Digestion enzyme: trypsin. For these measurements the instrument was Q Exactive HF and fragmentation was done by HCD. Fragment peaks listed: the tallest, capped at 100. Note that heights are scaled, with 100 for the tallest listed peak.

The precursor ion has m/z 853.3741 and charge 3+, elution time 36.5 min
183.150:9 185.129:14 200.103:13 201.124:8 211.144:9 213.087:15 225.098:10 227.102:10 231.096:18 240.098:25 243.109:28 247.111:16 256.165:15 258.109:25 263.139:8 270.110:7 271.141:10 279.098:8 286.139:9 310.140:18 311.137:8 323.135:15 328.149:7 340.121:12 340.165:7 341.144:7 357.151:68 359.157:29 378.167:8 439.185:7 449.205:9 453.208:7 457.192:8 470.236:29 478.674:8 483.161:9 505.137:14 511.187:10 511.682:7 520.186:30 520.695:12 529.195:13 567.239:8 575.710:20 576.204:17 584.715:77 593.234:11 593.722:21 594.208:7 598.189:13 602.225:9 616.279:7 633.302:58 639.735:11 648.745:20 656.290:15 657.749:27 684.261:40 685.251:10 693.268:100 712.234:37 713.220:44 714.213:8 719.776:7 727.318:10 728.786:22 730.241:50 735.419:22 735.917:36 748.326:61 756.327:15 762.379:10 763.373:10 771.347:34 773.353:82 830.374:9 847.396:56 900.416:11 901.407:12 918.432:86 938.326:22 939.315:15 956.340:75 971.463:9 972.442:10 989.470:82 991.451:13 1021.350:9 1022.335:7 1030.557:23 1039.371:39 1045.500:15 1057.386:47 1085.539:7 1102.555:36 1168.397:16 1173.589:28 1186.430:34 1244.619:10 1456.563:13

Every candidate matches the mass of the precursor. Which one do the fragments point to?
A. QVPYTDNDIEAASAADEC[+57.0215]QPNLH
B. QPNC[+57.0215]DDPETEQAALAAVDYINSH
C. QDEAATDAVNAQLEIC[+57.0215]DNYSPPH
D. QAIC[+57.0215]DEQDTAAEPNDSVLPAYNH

Chosen: B (QPNC[+57.0215]DDPETEQAALAAVDYINSH). The b and y ions that match come to 1 for A, 18 for B, 1 for C and 1 for D.

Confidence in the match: 0.99
Peaks accounted for: 918.432 [y8] | 989.470 [y9] | 956.340 [b8] | 357.151 [y3] | 748.326 [y6] | 633.302 [y5] | 847.396 [y7] | 730.241 [b6] | 1057.386 [b9] | 713.220 [b6-NH3] | 1039.371 [b9-H2O] | 712.234 [b6-H2O] | 1102.555 [y10] | 1186.430 [b10] | 470.236 [y4] | 359.157 [internal TEQ] | 1173.589 [y11] | 243.109 [y2] | 240.098 [internal EQ-H2O] | 258.109 [internal EQ] | 938.326 [b8-H2O] | 231.096 [internal ET] | 310.140 [internal PET-H2O] | 323.135 [b3-NH3] | 939.315 [b8-NH3] | 656.290 [internal PETEQA] | 213.087 [internal DP] | 256.165 [internal AAL] | 505.137 [internal NC[+57.0215]DD] | 185.129 [internal AL] | 200.103 [internal QA] | 598.189 [b5-NH3] | 1456.563 [b13] | 901.407 [y8-NH3] | 340.121 [y3-NH3] | 900.416 [y8-H2O] | 972.442 [y18^2] | 271.141 [internal QAA] | 225.098 [y2-H2O] | 1244.619 [y12] | 227.102 [internal PE] | 449.205 [internal AVDY] | 286.139 [internal AVD] | 971.463 [y9-H2O] | 483.161 [b4-NH3] | 830.374 [y7-NH3] | 279.098 [internal DY] | 457.192 [internal PETE] | 378.167 [internal VDY] | 616.279 [y5-NH3] | 328.149 [internal PET] | 340.165 [b3] | 453.208 [y4-NH3] | 341.144 [internal TEQ-H2O]